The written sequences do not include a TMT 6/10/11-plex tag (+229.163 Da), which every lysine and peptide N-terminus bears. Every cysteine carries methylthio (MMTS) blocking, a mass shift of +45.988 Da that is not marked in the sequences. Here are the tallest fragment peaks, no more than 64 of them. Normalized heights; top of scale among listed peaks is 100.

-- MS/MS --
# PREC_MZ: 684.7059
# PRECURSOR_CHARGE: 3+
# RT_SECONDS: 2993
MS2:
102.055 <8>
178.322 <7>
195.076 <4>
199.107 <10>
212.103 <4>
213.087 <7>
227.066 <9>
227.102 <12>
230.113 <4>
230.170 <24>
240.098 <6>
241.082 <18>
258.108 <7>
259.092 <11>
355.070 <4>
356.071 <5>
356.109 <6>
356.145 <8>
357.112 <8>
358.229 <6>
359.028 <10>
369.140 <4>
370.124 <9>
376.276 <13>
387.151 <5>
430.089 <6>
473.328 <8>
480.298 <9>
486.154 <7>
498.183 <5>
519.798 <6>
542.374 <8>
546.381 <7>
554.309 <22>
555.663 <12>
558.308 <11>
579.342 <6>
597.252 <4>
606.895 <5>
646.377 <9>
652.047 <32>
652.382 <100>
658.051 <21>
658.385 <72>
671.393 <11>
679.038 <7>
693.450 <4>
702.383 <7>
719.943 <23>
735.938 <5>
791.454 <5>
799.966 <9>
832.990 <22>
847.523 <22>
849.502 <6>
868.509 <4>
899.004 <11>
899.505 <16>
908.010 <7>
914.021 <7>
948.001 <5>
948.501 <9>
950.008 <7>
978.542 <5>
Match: QAELPNRS(ph)PGFGIK (near certain, 99%)
Chemical formula: C83[13C]8H149N22[15N]2O27P
Calculated monoisotopic mass: 2051.0971 Da
Matched intensity: 23%
Bonds covered: 8 of 13
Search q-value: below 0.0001
Organism: Mus musculus
Precursor neutral mass: 2051.096 Da
Stretches of unproven order: A2-E3, P5-R7, P9-G10, G12-I13
Identified fragments:
m/z 652.05: p-H3PO4(3+)
m/z 230.17: cleaved tag
m/z 847.52: y6
m/z 554.31: b8-H3PO4(2+)
m/z 376.28: y1
m/z 671.39: b4
m/z 558.31: b3
m/z 102.06: imm(E)
m/z 679.04: p-NH3(3+)
m/z 546.38: y3
m/z 519.80: b7(2+)
m/z 358.23: b1
m/z 693.45: y4

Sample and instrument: Sample source (organism): Mus musculus. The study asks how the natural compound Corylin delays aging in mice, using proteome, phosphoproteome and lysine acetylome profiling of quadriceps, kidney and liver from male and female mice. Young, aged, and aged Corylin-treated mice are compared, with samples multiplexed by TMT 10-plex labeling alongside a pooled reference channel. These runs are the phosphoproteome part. Recorded for this sample: strain: C57BL/6J; material: quadriceps muscle; extract: TiO2 phosphopeptide enrichment (acetyl-lysine flow-through); sex: female; mixed groups: young, aged, aged + Corylin, pooled reference. For digestion, trypsin was used. Mass spectrometer used: Orbitrap Fusion Lumos.